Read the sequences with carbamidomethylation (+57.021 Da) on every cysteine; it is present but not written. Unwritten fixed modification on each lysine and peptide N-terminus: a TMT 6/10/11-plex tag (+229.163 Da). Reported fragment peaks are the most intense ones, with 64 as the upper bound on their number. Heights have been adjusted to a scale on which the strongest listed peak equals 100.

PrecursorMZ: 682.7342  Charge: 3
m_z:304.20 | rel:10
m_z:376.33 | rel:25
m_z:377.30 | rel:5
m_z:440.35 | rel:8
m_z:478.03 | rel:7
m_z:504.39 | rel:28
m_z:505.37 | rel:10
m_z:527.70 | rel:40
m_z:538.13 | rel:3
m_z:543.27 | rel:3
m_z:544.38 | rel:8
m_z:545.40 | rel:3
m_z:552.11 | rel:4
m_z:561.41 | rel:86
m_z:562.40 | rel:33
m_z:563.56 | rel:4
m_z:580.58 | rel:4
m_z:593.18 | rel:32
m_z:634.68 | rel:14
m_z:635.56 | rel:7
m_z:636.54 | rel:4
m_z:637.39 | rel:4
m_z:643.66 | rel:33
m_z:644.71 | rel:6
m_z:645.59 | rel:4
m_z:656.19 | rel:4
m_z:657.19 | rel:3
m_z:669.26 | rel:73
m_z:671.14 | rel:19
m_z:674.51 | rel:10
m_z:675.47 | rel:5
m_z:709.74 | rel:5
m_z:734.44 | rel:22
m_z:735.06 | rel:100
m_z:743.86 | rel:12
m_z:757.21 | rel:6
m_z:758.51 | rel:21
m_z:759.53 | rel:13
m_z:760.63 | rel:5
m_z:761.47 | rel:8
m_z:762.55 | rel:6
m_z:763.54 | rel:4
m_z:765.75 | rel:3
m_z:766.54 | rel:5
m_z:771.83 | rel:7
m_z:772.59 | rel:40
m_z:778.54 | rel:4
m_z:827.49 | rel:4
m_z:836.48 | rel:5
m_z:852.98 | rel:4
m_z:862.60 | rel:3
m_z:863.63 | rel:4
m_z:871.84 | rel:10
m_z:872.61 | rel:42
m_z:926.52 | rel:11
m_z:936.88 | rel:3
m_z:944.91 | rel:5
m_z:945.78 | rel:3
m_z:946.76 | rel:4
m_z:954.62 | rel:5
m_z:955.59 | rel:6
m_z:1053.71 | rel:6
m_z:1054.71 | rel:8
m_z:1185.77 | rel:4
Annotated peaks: y1 376.33, y2 504.39, y3 561.41, y4 674.51, y5 761.47, y6 862.60, b7 954.62, b7++ 478.03, b8 1053.71, b8++ 527.70, b9++ 593.18, b10++ 643.66, b12++ 743.86, y3-NH3 544.38, b10-H2O++ 634.68, b12-H2O++ 734.44, b5 or y12++ 758.51, y1 isotope 377.30, y2 isotope 505.37, y3-NH3 isotope 545.40, y3 isotope 562.40, y4 isotope 675.47
Candidate: VAMQVPVVMTSLGQK [99%]
Calculated mass: 2045.1783 Da
Precursor error: +1.2 ppm
Cleavages seen: 8 of 14
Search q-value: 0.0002
Source protein: ETS-related transcription factor Elf-2 (ELF2, Q15723)
Residues: 390-404
Protein's organism: Homo sapiens

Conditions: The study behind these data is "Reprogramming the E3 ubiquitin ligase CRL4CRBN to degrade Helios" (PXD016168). Material from Homo sapiens was analysed. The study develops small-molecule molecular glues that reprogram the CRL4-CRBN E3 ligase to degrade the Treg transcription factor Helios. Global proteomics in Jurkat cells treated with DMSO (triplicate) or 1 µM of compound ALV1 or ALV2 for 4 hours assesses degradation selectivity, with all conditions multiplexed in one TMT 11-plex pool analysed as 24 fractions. Conditions of this sample: run type: fraction series; strain: Jurkat; material: cells; health: T-cell acute lymphoblastic leukemia cell line; time: 4 hours; tmt channels: vehicle (DMSO) x3, ALV1 1 µM, ALV2 1 µM; fraction: 16. The proteins had been digested by trypsin. MS instrument: Orbitrap Fusion Lumos | fragmentation: CID. Expect fragment mass errors of up to 0.5 m/z.